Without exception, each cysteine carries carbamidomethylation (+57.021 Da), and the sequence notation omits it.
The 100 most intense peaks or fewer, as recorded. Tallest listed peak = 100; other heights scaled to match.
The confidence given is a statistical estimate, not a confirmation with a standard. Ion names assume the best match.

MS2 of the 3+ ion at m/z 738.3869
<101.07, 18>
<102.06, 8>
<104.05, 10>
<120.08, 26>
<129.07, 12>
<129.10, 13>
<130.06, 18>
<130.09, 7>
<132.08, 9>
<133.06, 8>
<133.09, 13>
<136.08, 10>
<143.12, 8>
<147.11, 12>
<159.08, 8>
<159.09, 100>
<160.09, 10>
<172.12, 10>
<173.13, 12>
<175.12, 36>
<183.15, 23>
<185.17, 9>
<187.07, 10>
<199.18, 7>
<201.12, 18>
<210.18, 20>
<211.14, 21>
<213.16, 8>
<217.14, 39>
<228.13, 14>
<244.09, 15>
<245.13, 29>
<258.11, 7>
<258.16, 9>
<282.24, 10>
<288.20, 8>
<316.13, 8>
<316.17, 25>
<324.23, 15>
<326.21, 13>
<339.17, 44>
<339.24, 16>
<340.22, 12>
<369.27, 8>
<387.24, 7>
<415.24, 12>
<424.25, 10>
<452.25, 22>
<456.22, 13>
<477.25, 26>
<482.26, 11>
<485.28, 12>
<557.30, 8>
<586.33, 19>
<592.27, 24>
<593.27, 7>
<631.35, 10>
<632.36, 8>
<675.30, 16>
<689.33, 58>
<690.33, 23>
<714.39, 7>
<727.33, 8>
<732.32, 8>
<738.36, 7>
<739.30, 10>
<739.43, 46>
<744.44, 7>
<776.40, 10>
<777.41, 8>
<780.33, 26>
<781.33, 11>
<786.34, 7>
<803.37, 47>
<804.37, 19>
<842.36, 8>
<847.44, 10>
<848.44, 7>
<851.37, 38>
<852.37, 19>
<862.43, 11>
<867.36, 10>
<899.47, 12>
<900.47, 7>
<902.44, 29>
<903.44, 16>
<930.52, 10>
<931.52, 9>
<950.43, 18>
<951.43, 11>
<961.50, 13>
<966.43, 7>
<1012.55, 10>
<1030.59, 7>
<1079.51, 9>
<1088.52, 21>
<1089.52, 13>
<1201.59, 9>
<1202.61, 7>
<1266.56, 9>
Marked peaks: y1 147.11, y4 477.25, y5 592.27, y6 689.33, y7 803.37, y8 902.44, y9 1088.52, y10 1201.59, b2 245.13, b3 316.17, b4 415.24, b8 899.47, b9 1012.55, y1-H2O 129.10, y1-NH3 130.09, y7-NH3 786.34, a2 217.14, a4 387.24, Q immonium 101.07, E immonium 102.06, M immonium 104.05, W immonium 159.09, W immonium M+1 160.09, y5 M+1 593.27, y6 M+1 690.33, y7 M+1 804.37, b8 M+1 900.47, y8 M+1 903.44, y9 M+1 1089.52
Possible peptides:
#1 MLAVLEQNILWVNPDCGLK (confidence 0.99)
Formula: C99H161N25O28S2
Monoisotopic mass: 2212.1384 Da
Error: +0.2 ppm
Observed mass: 2212.139 Da

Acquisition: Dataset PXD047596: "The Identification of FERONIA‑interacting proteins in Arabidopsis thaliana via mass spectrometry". The origin of the sample is Arabidopsis thaliana. The study aims to identify proteins that interact with the receptor-like kinase FERONIA in Arabidopsis thaliana. Proteins were immunoprecipitated from FER-GFP transgenic plants and compared with a GFP control pull-down by mass spectrometry. Enzyme used for proteolysis: trypsin. How were the spectra acquired? On Q Exactive HF-X, using HCD.